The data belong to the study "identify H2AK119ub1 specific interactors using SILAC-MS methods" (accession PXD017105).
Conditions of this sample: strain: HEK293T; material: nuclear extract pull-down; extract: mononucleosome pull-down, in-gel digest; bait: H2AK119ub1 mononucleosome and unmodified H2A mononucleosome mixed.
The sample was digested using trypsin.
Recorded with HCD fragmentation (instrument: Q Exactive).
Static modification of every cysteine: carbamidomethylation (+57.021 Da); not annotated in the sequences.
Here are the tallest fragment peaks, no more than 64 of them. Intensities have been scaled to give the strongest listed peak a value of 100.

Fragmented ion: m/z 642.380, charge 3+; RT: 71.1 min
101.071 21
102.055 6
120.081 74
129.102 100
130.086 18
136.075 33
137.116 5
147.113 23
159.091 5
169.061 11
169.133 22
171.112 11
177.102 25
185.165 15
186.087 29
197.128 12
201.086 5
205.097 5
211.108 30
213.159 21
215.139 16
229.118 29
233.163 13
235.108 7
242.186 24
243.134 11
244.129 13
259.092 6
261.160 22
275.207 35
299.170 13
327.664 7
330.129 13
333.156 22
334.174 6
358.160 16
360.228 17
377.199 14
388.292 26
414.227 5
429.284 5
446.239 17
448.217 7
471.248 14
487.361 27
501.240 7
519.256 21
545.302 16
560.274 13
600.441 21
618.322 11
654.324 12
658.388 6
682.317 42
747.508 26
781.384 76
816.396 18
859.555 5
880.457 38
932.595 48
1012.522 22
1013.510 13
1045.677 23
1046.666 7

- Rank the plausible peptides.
  GFDKAYVVLGQFLVLKK, confident, 99%

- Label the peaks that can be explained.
  imm. Q (101.071); imm. F (120.081); y1-H2O (129.102); y1-NH3 (130.086); imm. Y (136.075); y1 (147.113); internal LG (171.112); a2 (177.102); internal VL-CO (185.165); internal GQ (186.087); b2 (205.097); internal VL (213.159); internal FL-CO (233.163); internal AY (235.108); internal LK (242.186); internal DK (244.129); internal FL (261.160); y2 (275.207); internal LGQ (299.170); internal GQF (333.156); internal AYV (334.174); internal FLV (360.228); y3 (388.292); internal LGQF (446.239); b4 (448.217); y4 (487.361); b5-H2O (501.240); b5 (519.256); y5 (600.441); a6 (654.324); b6 (682.317); y6 (747.508); b7 (781.384); b8 (880.457); y8 (932.595); y9 (1045.677)